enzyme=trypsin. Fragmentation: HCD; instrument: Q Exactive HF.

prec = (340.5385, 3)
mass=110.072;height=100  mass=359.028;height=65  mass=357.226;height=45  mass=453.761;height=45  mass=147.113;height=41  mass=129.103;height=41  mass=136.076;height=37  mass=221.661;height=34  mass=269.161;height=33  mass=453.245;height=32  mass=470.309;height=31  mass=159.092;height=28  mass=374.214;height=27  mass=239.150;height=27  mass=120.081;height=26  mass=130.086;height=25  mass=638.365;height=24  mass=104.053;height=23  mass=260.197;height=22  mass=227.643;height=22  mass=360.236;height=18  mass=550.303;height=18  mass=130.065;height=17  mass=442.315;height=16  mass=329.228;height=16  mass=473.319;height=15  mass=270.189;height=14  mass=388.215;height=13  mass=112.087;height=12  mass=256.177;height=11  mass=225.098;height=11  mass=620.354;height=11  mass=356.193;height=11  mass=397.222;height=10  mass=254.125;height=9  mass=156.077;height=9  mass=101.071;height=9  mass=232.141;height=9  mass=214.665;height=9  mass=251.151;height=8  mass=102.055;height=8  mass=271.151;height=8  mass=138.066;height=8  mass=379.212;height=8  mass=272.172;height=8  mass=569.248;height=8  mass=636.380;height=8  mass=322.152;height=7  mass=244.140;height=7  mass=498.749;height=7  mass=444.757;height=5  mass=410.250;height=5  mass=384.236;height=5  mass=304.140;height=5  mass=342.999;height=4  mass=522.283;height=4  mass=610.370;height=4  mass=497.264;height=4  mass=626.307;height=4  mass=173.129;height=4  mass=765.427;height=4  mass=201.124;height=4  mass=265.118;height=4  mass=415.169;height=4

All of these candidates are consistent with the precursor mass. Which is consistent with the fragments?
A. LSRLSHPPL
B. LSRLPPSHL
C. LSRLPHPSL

Select B (LSRLPPSHL). b and y ions matched in the spectrum: 8 for A, 10 for B and 8 for C.

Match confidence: very strong, 99%
Annotation: y(2) at 269.161, y(3) at 356.193, y(4) at 453.245, y(5) at 550.303, y(7)^2 at 410.250, y(8)^2 at 453.761, b(2) at 201.124, b(3) at 357.226, b(4) at 470.309, b(8)^2 at 444.757, y(2)-18 at 251.151, a(2) at 173.129, a(3) at 329.228, a(4) at 442.315, int(PSH-18) at 304.140, int(PSH) at 322.152, immonium H at 110.072, immonium R-17 at 112.087